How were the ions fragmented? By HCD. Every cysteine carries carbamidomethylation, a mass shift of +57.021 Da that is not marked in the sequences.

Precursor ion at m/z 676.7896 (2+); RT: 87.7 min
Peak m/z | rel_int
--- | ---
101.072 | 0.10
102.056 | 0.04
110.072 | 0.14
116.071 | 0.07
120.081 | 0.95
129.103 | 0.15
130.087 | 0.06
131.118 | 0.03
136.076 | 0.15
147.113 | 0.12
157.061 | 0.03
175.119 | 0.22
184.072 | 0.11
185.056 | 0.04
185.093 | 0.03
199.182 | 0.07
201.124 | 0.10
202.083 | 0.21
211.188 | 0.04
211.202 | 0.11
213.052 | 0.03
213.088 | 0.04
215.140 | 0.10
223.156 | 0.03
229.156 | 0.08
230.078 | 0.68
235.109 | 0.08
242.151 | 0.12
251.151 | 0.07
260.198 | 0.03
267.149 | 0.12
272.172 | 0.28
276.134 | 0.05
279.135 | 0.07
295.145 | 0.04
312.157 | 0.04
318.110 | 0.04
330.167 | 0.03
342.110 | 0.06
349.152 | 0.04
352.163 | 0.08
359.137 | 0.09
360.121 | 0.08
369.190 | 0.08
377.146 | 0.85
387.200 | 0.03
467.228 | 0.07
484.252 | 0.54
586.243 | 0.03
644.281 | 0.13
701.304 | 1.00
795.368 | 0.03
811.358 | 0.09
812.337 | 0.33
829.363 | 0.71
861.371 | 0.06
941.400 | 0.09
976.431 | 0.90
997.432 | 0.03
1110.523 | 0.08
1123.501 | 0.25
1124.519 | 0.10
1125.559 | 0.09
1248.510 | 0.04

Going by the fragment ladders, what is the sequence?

Precursor (2+) at m/z 676.7896: neutral mass 1351.565 Da.

y series | from C-terminus | start H2O + H+ (19.018):
y1 116.071: +97.053 = P
y2 272.172: +156.101 = R
y3 387.200: +115.028 = D
y4 484.252: +97.052 = P
y5 644.281: +160.029 = C(+57.02)
y6 701.304: +57.023 = G
y7 829.363: +128.059 = Q
y8 976.431: +147.068 = F
y9 1123.501: +147.070 = F
From the last y ion to the intact peptide (MH+): 229.07 = possibly D + N

Reading from the N-terminal end, the b series starts at a proton (1.007):
b2 230.078: +229.071 = possibly D + N
b3 377.146: +147.068 = F

That gives <gap 229.071>FFQGCPDRP; these steps do not settle the rest.

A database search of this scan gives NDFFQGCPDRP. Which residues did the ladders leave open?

229.071 Da is ND, whose residues add up to 229.070.
Whole peptide: calculated 1351.562 Da, measured 1351.565.

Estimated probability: 99%
Fragment matches: 701.304 y6 | 120.081 F immonium | 976.431 y8 | 377.146 b3 | 829.363 y7 | 230.078 b2 | 484.252 y4 | 812.337 y7-NH3 | 272.172 y2 | 1123.501 y9 | 202.083 a2 | 644.281 y5 | 267.149 internal FF-CO | 101.072 Q immonium | 811.358 y7-H2O | 359.137 b3-H2O | 360.121 b3-NH3 | 369.190 y3-H2O | 116.071 y1 | 467.228 y4-NH3 | 276.134 internal FQ | 295.145 internal FF | 213.088 internal PD | 349.152 a3 | 213.052 b2-NH3 | 185.093 internal PD-CO | 387.200 y3